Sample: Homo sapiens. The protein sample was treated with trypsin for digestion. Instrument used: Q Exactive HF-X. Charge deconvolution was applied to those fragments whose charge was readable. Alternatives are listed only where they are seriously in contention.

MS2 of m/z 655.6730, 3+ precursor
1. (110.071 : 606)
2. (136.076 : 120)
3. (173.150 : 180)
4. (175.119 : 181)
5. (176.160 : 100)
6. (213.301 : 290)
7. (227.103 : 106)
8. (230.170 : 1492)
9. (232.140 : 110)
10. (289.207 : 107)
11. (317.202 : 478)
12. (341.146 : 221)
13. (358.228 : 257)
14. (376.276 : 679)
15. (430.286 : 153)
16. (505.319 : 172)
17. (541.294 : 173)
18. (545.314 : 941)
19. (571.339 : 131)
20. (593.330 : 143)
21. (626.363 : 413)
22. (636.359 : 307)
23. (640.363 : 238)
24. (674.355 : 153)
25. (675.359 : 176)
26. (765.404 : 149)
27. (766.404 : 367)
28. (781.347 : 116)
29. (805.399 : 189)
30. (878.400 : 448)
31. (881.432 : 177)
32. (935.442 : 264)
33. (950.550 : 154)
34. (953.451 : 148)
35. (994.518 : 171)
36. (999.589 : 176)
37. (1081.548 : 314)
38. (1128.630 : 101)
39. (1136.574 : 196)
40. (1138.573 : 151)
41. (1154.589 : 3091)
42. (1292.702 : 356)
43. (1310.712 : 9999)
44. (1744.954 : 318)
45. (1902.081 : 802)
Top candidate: (+229.16)-SHSVPENMVEPPLSGR
Match confidence: 0.90
Modified residues: a TMT 6/10/11-plex tag on the N-terminus; Precursor error: -0.9 ppm; Matched intensity: 16%; Source protein: Pleckstrin homology domain-containing family G member 3 (PLEKHG3, A1L390); Location: 1079-1094; Precursor neutral mass: 1963.997 Da
Interpreted peaks:
175.119  y1
232.140  y2
626.363  y6
317.202  b1
541.294  b3
640.363  b4
1081.548  y10-H2O
289.207  a1
110.071  immonium H
230.170  tag ion